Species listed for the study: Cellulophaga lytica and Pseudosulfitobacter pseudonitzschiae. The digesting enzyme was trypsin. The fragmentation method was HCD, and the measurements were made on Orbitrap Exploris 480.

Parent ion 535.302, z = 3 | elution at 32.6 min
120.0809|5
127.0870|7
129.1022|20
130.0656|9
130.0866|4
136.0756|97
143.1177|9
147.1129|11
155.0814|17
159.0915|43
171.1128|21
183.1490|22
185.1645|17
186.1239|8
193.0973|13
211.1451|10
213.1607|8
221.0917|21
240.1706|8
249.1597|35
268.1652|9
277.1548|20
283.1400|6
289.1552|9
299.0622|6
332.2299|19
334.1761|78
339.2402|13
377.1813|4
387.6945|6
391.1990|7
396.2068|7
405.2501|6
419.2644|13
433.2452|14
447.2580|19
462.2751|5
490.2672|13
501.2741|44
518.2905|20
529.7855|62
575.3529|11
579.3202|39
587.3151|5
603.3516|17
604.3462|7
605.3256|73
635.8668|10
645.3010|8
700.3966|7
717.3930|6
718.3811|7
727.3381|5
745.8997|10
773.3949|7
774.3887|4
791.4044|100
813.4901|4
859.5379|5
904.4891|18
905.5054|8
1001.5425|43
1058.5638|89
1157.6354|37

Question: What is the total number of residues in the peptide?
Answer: It has 15 residues.

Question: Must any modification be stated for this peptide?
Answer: Negative.

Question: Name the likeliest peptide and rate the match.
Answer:
1. IGYIVGPIWSADGKK (prob. 99%)

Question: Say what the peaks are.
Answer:
147.11 → y1
332.23 → y3
518.29 → y5
605.33 → y6
791.40 → y7
396.21 → y7 2+
904.49 → y8
1001.54 → y9
501.27 → y9 2+
1058.56 → y10
529.79 → y10 2+
579.32 → y11 2+
635.87 → y12 2+
717.39 → y13 2+
745.90 → y14 2+
171.11 → b2
334.18 → b3
447.26 → b4
603.35 → b6
700.40 → b7
813.49 → b8
1157.64 → b11
129.10 → y1-H2O
130.09 → y1-NH3
587.32 → y6-H2O
773.39 → y7-H2O
387.69 → y7-NH3 2+
143.12 → a2
419.26 → a4
575.35 → a6
127.09 → int. GP-CO
155.08 → int. GP
183.15 → int. PI-CO
185.16 → int. IV-CO
186.12 → int. GK
193.10 → int. GY-CO
211.15 → int. PI
213.16 → int. IV
221.09 → int. GY
249.16 → int. YI-CO
268.17 → int. GPI
277.15 → int. YI
433.25 → int. GYIV
136.08 → imm(Y)
159.09 → imm(W)